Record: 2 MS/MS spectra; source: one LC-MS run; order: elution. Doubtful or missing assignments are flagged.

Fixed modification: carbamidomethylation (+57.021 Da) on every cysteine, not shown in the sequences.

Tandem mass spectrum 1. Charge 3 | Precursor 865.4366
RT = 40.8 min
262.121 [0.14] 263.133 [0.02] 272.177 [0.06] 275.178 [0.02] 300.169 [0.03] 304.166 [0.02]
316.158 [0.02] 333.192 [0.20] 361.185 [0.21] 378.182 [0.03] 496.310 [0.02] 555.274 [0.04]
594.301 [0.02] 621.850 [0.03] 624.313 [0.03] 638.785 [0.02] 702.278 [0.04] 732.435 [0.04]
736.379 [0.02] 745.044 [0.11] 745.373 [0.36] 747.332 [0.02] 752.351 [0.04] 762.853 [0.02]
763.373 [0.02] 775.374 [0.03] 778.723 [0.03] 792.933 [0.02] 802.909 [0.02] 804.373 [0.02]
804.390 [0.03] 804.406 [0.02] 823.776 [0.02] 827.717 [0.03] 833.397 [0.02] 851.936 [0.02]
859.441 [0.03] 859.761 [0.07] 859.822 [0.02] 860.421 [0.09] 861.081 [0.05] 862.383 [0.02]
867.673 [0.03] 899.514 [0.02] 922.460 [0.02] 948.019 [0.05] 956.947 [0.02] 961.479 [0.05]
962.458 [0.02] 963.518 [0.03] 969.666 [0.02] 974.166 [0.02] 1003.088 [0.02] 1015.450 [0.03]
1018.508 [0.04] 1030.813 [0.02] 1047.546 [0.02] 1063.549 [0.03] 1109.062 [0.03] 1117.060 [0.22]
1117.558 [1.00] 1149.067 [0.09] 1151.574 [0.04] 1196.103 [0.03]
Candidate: unknown
Neutral mass: 2593.288 Da

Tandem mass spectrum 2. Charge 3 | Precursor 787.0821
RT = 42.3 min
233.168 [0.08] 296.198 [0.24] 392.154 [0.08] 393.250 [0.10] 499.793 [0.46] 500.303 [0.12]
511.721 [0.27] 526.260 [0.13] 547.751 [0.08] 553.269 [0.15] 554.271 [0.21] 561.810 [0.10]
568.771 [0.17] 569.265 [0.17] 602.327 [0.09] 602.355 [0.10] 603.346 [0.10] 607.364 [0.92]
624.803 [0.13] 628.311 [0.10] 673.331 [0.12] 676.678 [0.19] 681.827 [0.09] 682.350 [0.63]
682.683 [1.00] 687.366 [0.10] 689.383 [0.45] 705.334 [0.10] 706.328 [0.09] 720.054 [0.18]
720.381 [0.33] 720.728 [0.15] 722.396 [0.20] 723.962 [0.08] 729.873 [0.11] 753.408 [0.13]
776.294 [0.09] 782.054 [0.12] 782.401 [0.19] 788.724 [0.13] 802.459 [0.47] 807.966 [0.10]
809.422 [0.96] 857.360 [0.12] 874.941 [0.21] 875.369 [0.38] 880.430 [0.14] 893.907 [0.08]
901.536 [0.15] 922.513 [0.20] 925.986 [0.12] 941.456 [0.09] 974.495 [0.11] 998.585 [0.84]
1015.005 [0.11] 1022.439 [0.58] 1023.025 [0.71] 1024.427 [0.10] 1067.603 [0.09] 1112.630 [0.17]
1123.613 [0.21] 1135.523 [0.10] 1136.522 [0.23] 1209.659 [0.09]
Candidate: none found
Neutral mass: 2358.224 Da
Seems to contain ions of: MNHYETVFILNPVLSEVQVK [z=3] - y(5) 602.355, y(6) 689.383, b(7) 875.369, y(8) 901.536, y(9) 998.585, b(8) 1022.439, y(10) 1112.630, b(9) 1135.523

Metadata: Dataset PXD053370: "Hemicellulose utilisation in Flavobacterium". Organism(s): Flavobacterium sp. F52. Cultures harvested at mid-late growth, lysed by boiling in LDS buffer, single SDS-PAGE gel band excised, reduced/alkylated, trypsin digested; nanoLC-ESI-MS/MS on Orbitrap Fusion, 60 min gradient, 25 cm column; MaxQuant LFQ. Sample conditions: strain: DSM2064 (UW101); material: whole cells; medium: minimal A medium with xyloglucan. The protease used was trypsin. Spectrometer: Orbitrap Fusion.